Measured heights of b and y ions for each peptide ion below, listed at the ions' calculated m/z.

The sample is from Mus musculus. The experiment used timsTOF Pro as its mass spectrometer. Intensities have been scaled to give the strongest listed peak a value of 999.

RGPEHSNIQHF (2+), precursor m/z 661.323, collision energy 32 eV
303.145 999 (y2)
431.204 902 (y3)
440.225 583 (b4)
544.288 291 (y4)
577.284 430 (b5)
658.331 173 (y5)
664.316 76 (b6)
745.363 264 (y6)
778.359 791 (b7)
882.422 381 (y7)
891.443 652 (b8)
1011.464 395 (y8)
1019.502 555 (b9)

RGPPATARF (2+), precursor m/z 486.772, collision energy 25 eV
311.183 460 (b3)
479.272 919 (b5)
494.272 246 (y4)
565.309 373 (y5)
580.320 658 (b6)
651.357 309 (b7)
662.362 999 (y6)
759.415 674 (y7)
816.436 436 (y8)

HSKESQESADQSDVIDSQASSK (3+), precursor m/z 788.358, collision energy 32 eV
413.688 440 (b7^2+)
457.204 614 (b8^2+)
482.236 504 (b4)
492.723 641 (b9^2+)
550.236 724 (b10^2+)
607.305 458 (y6)
614.265 760 (b11^2+)
632.804 541 (y12^2+)
657.781 999 (b12^2+)
690.318 788 (y13^2+)
715.295 972 (b13^2+)
722.332 486 (y7)
764.829 449 (b14^2+)
826.369 302 (b7)
835.416 467 (y8)
878.885 687 (b16^2+)
897.903 358 (y17^2+)
913.401 532 (b8)
922.401 614 (b17^2+)
934.484 522 (y9)
984.438 578 (b9)
986.430 358 (b18^2+)
1021.948 275 (b19^2+)
1049.511 431 (y10)
1065.464 321 (b20^2+)
1069.988 211 (y20^2+)
1099.465 522 (b10)

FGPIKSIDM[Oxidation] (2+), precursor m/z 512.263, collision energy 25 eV
302.150 539 (b3)
394.164 539 (y3)
415.234 666 (b4)
481.196 466 (y4)
543.329 313 (b5)
609.291 939 (y5)
630.361 220 (b6)
722.375 546 (y6)
743.445 440 (b7)
819.428 999 (y7)
858.472 659 (b8)
876.450 992 (y8)

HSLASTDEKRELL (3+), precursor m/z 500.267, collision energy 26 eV
409.219 656 (b4)
502.275 270 (y8^2+)
530.330 448 (y4)
545.791 531 (y9^2+)
581.309 759 (y10^2+)
637.851 937 (y11^2+)
658.425 458 (y5)
681.367 916 (y12^2+)
684.349 999 (b12^2+)
712.326 458 (b7)
787.467 406 (y6)
841.369 437 (b8)
902.494 458 (y7)
1003.542 229 (y8)
1090.574 510 (y9)

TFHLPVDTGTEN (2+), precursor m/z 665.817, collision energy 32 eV
386.182 797 (b3)
420.173 707 (y4)
499.266 999 (b4)
521.220 775 (y5)
596.319 674 (b5)
636.247 808 (y6)
695.388 763 (b6)
810.414 988 (b7)
832.368 584 (y8)
911.462 887 (b8)
945.452 382 (y9)
968.484 662 (b9)
1069.531 696 (b10)

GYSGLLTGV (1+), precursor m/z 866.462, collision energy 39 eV
365.146 94 (b4)
389.239 468 (y4)
478.230 780 (b5)
502.324 968 (y5)
591.314 635 (b6)
646.377 614 (y7)
692.361 759 (b7)
749.383 999 (b8)

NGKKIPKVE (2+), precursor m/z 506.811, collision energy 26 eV
300.167 152 (b3)
375.224 47 (y3)
428.262 229 (b4)
472.277 999 (y4)
541.346 637 (b5)
585.361 433 (y5)
638.398 143 (b6)
713.456 585 (y6)
766.493 327 (b7)
841.551 190 (y7)
865.562 79 (b8)
898.572 93 (y8)

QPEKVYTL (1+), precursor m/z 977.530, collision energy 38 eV
483.256 759 (b4)
582.325 874 (b5)
623.376 884 (y5)
745.388 343 (b6)
752.419 541 (y6)
846.436 999 (b7)
849.472 437 (y7)

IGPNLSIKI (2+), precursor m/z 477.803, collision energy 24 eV
373.281 372 (y3)
460.313 732 (y4)
573.397 232 (y5)
582.325 453 (b6)
687.440 558 (y6)
695.409 674 (b7)
784.493 999 (y7)
823.504 267 (b8)
841.514 755 (y8)

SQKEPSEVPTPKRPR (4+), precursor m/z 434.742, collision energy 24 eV
327.214 195 (y5^2+)
329.164 26 (b6^2+)
344.193 98 (b3)
377.738 272 (y6^2+)
393.685 295 (b7^2+)
426.264 999 (y7^2+)
428.273 121 (y3)
443.219 186 (b8^2+)
473.235 265 (b4)
475.798 530 (y8^2+)
540.320 274 (y9^2+)
542.269 172 (b10^2+)
556.368 56 (y4)
570.288 123 (b5)
583.836 300 (y10^2+)
632.362 202 (y11^2+)
653.421 197 (y5)
657.320 242 (b6)
696.883 156 (y12^2+)
754.468 125 (y6)
786.363 228 (b7)
851.521 98 (y7)
885.431 102 (b8)

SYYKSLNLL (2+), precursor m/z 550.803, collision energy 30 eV
414.166 863 (b3)
629.293 711 (b5)
687.440 372 (y6)
742.377 999 (b6)
850.503 169 (y7)
856.420 965 (b7)
969.504 745 (b8)

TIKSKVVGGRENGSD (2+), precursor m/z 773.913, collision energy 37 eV
734.306 356 (y7)
756.498 517 (b7)
791.328 999 (y8)
870.541 264 (b9)
890.396 333 (y9)
989.465 241 (y10)